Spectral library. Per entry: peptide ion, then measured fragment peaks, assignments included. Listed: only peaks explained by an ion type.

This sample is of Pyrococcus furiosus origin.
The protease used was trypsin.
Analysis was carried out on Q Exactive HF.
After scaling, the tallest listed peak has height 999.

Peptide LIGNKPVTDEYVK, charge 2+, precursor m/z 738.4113
129.102 999 y(1)-H2O+
130.086 124 y(1)-NH3+
136.076 430 imm(Y)
147.114 463 y(1)+
199.181 718 a(2)+
227.176 431 b(2)+
246.182 117 y(2)+
300.165 96 GNK internal
705.306 108 PVTDEY internal
754.347 142 y(6)+
950.480 887 y(8)+
1067.562 120 b(10)+
1249.638 114 y(11)+
ID confidence: near certain

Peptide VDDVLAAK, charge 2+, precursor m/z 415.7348
129.102 733 y(1)-H2O+
130.087 209 y(1)-NH3+
147.112 729 y(1)+
187.108 833 a(2)+
200.140 673 y(2)-H2O+
215.102 471 b(2)+
218.150 611 y(2)+
289.188 691 y(3)+
328.188 228 DVL internal
330.130 999 b(3)+
399.222 160 DVLA internal
402.270 236 y(4)+
731.391 799 y(7)+
ID confidence: near certain

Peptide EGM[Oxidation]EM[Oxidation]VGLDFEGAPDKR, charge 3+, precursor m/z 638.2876
120.081 645 imm(F)
143.118 63 GL-CO internal
169.061 46 b(2)-H2O+
171.113 79 GL internal
175.119 344 y(1)+
187.071 50 b(2)+
247.110 51 M[Oxidation]V internal
258.150 125 y(4)++
286.138 65 GLD internal
303.214 999 y(2)+
316.096 345 b(3)-H2O+
377.693 55 y(7)-H2O++
445.140 299 b(4)-H2O+
515.294 397 y(4)+
592.175 205 b(5)-H2O+
602.804 141 y(11)++
643.353 567 y(6)+
772.396 199 y(7)+
ID confidence: near certain

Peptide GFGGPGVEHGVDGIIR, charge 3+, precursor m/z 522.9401
110.072 80 imm(H)
120.081 999 imm(F)
175.119 96 y(1)+
177.102 856 a(2)+
205.097 136 b(2)+
269.126 49 GGPG internal
271.175 40 y(2)-NH3+
433.745 94 y(8)++
458.309 184 y(4)+
489.264 36 y(9)-H2O++
573.337 51 y(5)+
624.836 156 y(12)++
672.406 76 y(6)+
681.861 69 y(14)++
729.429 164 y(7)+
866.483 166 y(8)+
995.528 76 y(9)+
ID confidence: near certain

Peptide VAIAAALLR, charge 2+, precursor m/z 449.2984
143.118 684 a(2)+
157.134 298 AI-CO internal
171.114 531 b(2)+
175.120 448 y(1)+
185.130 153 AI internal
284.196 82 b(3)+
543.362 550 y(5)+
614.399 999 y(6)+
727.482 543 y(7)+
798.528 113 y(8)+
ID confidence: near certain

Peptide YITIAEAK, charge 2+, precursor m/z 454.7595
136.076 999 imm(Y)
147.113 67 y(1)+
218.150 216 y(2)+
249.160 471 a(2)+
272.125 54 AEA internal
277.155 44 b(2)+
286.177 61 TIA internal
329.181 81 y(3)-H2O+
347.196 55 y(3)+
418.230 131 y(4)+
531.314 36 y(5)+
632.359 181 y(6)+
ID confidence: near certain